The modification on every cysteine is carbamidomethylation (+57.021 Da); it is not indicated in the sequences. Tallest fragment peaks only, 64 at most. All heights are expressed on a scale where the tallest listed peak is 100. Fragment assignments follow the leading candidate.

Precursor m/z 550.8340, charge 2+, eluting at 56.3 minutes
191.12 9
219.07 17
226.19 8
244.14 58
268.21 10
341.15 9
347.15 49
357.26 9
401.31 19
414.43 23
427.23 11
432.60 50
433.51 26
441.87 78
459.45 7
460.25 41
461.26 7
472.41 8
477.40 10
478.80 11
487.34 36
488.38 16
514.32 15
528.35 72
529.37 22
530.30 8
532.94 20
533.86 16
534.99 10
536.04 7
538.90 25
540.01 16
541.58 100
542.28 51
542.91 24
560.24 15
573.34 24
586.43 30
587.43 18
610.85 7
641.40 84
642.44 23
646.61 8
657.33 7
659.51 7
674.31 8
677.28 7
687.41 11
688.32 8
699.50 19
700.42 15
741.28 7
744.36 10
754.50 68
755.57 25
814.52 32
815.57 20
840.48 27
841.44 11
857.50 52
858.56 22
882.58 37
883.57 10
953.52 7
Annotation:
a2: 191.12
b2: 219.07
y2-H2O: 226.19
y2: 244.14
b3: 347.15
y3: 357.26
y8 2+: 441.87
b4: 460.25
b4 isotope: 461.26
y9 2+: 477.40
y5: 528.35
y5 isotope: 529.37
prec-H2O 2+: 541.58
b5: 573.34
y6: 641.40
y6 isotope: 642.44
b6: 687.41
b7: 744.36
y7: 754.50
y7 isotope: 755.57
b8-NH3: 840.48
b8-NH3 isotope: 841.44
b8: 857.50
b8 isotope: 858.56
y8: 882.58
y8 isotope: 883.57
y9: 953.52
Putative IDs:
1. FAQLINGLPK - 99%
PTMs: none
Elemental formula: C52H85N13O13
Theoretical neutral mass: 1099.6390 Da
Precursor mass error: +13.1 ppm
Cleavages seen: 8 of 9
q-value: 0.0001
Precursor neutral mass: 1099.653 Da
Residues the ladder does not order: P9-K10

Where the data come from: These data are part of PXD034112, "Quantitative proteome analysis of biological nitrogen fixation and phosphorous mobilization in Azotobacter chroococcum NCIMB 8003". The sample: organism: Azotobacter chroococcum; strain: NCIMB 8003; material: cells. Enzyme used for proteolysis: trypsin. The instrument was Orbitrap Fusion, and the fragmentation method was CID. Fragments were measured at unit resolution, so match them within 0.5 m/z.